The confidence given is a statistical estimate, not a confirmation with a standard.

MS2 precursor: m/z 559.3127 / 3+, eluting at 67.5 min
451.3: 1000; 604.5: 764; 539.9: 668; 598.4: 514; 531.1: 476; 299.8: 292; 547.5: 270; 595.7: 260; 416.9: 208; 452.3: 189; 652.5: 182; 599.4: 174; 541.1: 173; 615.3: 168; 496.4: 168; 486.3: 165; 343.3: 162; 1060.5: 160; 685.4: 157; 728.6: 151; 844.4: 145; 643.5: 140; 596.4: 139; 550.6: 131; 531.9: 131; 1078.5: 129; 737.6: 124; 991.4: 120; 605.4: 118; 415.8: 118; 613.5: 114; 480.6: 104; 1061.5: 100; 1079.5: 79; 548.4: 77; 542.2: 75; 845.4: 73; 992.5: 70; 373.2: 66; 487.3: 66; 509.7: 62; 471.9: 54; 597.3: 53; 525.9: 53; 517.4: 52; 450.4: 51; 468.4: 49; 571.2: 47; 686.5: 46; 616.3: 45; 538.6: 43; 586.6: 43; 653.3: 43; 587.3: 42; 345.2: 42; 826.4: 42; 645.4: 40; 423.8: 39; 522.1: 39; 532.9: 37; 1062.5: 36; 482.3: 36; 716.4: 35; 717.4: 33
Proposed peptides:
* TTGIIETQFSFK(+304.21) (confident)
Chemical formula: C71[13C]7H123N15[15N]2O23
Calculated monoisotopic mass: 1674.9153 Da
Error: +0.6 ppm
Explained intensity: 73%
Cleavages seen: 9 of 11
Observed mass: 1674.916 Da
Order taken from the database: G3-I4
What each peak is: 343.3 (y(3)^2) | 345.2 (a(4)) | 373.2 (b(4)) | 416.9 (y(4)^2) | 451.3 (y(1)) | 452.3 (y(1)+i) | 486.3 (b(5)) | 496.4 (b(9)^2) | 531.1 (y(6)^2 or b(10)-H2O^2) | 539.9 (b(10)^2) | 595.7 (y(7)^2) | 598.4 (y(2)) | 599.4 (y(2)+i) | 604.5 (b(11)-H2O^2) | 613.5 (b(11)^2) | 615.3 (b(6)) | 616.3 (b(6)+i) | 643.5 (y(8)-H2O^2) | 652.5 (y(8)^2) | 685.4 (y(3)) | 686.5 (y(3)+i) | 716.4 (b(7)) | 728.6 (y(10)-H2O^2) | 737.6 (y(10)^2) | 826.4 (b(8)-H2O) | 844.4 (b(8)) | 845.4 (b(8)+i) | 991.4 (b(9)) | 992.5 (b(9)+i) | 1060.5 (b(10)-H2O) | 1061.5 (b(10)-H2O+i) | 1078.5 (b(10)) | 1079.5 (b(10)+i)

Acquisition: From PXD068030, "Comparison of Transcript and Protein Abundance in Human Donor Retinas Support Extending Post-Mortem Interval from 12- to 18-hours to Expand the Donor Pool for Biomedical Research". Taxonomy: Homo sapiens. Sample conditions: material: retina (macular punch inferior to fovea); mixed in multiplex: post-mortem interval 12 h and 18 h, 7 donors; fraction: high pH fraction 26% acetonitrile. Protease: trypsin. Fragmentation: CID; instrument: Orbitrap Eclipse. Fragment tolerance: 0.5 m/z.